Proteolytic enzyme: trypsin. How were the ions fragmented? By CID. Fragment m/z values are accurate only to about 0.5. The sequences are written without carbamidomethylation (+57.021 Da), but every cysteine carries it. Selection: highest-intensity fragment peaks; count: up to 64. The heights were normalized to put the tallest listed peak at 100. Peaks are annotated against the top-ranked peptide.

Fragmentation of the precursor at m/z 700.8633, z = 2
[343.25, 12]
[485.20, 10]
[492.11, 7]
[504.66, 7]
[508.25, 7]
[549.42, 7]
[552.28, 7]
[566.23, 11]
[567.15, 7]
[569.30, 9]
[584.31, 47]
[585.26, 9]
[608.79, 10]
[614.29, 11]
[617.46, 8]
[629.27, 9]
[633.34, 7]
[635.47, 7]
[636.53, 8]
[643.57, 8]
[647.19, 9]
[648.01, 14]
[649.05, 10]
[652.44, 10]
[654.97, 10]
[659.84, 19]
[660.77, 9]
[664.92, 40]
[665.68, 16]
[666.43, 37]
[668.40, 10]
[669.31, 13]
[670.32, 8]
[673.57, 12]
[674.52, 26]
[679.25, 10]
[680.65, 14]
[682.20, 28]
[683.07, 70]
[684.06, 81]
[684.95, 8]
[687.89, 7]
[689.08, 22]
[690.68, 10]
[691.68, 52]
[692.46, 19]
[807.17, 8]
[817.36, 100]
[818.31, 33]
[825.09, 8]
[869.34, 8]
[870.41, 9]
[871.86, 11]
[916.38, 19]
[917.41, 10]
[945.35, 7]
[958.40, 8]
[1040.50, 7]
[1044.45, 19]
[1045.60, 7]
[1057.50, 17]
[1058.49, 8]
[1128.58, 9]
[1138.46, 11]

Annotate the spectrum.
492.11 y4; 817.36 y7; 916.38 y8; 1044.45 y9; 608.79 y11^2; 485.20 b5; 584.31 b6; 1040.50 b10; 566.23 b6-18; 691.68 precursor-18^2; 585.26 b6 isotope; 818.31 y7 isotope; 917.41 y8 isotope; 1045.60 y9 isotope

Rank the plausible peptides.
AITAQVPDIMGER
Chance of being right: 0.99

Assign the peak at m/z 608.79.
The peak at m/z 608.79 is y11^2: the last 11 residues (TAQVPDIMGER), charge 2+.

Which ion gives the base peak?
That peak, m/z 817.36, is y7: the last 7 residues (PDIMGER), charge 1+.

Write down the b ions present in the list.
b5, b6 and b10.